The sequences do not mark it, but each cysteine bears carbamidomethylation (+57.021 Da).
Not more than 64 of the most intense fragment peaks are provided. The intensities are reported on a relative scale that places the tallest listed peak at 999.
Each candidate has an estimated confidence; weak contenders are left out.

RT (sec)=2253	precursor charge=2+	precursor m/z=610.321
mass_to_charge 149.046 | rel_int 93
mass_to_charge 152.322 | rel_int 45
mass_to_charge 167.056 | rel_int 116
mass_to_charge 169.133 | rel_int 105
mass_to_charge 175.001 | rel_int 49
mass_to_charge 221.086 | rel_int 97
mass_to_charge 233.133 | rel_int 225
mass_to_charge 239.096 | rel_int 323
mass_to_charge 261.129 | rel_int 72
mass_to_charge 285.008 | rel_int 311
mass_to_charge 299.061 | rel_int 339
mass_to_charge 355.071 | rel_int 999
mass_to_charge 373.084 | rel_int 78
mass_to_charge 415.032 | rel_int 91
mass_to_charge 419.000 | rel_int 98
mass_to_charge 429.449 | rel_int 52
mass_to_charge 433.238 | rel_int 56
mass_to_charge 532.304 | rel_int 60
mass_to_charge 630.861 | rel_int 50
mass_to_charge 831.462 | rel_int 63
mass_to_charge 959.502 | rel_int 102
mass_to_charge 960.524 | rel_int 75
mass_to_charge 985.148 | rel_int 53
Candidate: M[+15.9949]IGAGELVSAAGK 90%
Modifications: oxidation on M1; Matched intensity: 16%; Backbone bonds with an ion: 4 of 12; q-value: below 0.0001; From protein: Probable cystathionine beta-synthase Rv1077 (cbs, P9WP51); Residues: 416-428; Species: Mycobacterium tuberculosis; Order not fixed by the main ion series: M1-I2, G3-A4, G5-L7, S9-K13
Peak assignments:
| m/z | ion |
|---|---|
| 433.238 | y5 |
| 532.304 | y6 |
| 831.462 | y9 |
| 959.502 | y11 |
| 261.129 | b2 |
| 233.133 | a2 |

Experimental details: The sample was sourced from Mycobacterium tuberculosis. Conditions of this sample: material: cells; medium: Middlebrook 7H9 with OADC; extract: whole-cell lysate, in-gel trypsin digest. Proteolysis: trypsin. The instrument was Q Exactive.